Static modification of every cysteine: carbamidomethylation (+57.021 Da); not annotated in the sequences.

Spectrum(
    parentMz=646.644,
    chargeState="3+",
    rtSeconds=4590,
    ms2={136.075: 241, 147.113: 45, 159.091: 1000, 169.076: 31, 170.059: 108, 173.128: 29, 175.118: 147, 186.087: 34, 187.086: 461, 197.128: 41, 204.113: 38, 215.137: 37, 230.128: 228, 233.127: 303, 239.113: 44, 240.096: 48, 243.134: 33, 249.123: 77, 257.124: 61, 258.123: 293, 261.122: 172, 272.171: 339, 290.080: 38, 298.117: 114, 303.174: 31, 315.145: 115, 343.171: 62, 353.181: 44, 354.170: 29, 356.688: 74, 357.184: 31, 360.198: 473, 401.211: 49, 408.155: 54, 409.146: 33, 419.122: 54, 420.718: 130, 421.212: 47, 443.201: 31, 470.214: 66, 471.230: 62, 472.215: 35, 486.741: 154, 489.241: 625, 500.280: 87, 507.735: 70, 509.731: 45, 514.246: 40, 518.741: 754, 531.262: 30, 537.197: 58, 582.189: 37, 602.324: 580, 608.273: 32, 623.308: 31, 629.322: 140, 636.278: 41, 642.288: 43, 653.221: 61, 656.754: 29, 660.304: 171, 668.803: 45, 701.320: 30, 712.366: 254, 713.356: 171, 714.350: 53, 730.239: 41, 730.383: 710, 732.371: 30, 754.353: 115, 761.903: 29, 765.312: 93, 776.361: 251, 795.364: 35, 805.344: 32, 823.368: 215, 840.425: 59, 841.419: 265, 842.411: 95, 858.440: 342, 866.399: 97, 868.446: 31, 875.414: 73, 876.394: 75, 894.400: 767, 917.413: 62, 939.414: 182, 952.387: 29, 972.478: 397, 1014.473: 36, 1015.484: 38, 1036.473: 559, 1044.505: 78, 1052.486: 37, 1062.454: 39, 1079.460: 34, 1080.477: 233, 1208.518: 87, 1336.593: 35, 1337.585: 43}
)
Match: KLCEEYAWQQIEGQR (99%)
Modified residues: only the fixed ones
Calculated monoisotopic mass: 1936.9101 Da
Backbone bonds with an ion: 11 of 14
Protein match: Isoleucine--tRNA ligase (ileS, A0ABM5LW45)
Position in protein: 123-137
Protein's organism: Bacillus atrophaeus
Measured neutral mass: 1936.910 Da
Order taken from the database: K1-E4
Peak labels: {"immonium Y": 136.075, "immonium W": 159.091, "y1+": 175.118, "int(GQ)": 186.087, "int(IE-CO)": 215.137, "int(IE)": 243.134, "b4-H2O++": 257.124, "int(CE)": 290.080, "y2+": 303.174, "int(WQ)": 315.145, "y3-NH3+": 343.171, "y6-H2O++": 356.688, "y6-NH3++": 357.184, "y3+": 360.198, "int(CEE)": 419.122, "y7-H2O++": 420.718, "y7-NH3++": 421.212, "int(WQQ)": 443.201, "y4-H2O+": 471.230, "y4-NH3+": 472.215, "y4+": 489.241, "y8-NH3++": 514.246, "b4+": 531.262, "int(CEEY)": 582.189, "y5+": 602.324, "b5-H2O+": 642.288, "b5+": 660.304, "b10++": 668.803, "y6-H2O+": 712.366, "y6-NH3+": 713.356, "y6+": 730.383, "a6+": 795.364, "b6+": 823.368, "y7-H2O+": 840.425, "y7-NH3+": 841.419, "y7+": 858.440, "a7+": 866.399, "b7-H2O+": 876.394, "b7+": 894.400, "a8+": 1052.486, "b8+": 1080.477, "b10+": 1336.593, "b10+ 13C": 1337.585}
Probably co-isolated: AWPYM(+15.99)EVEPR, charge 2, m/z 647.30; its peaks: b2+ 258.123, y2+ 272.171, y3+ 401.211, y4+ 500.280, y5+ 629.322, y6+ 776.361, y8+ 1036.473

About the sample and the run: Sample from Bacillus atrophaeus ATCC 9372. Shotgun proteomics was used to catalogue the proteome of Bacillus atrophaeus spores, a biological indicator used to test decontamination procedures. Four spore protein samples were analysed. enzyme=trypsin. Run on Q Exactive HF.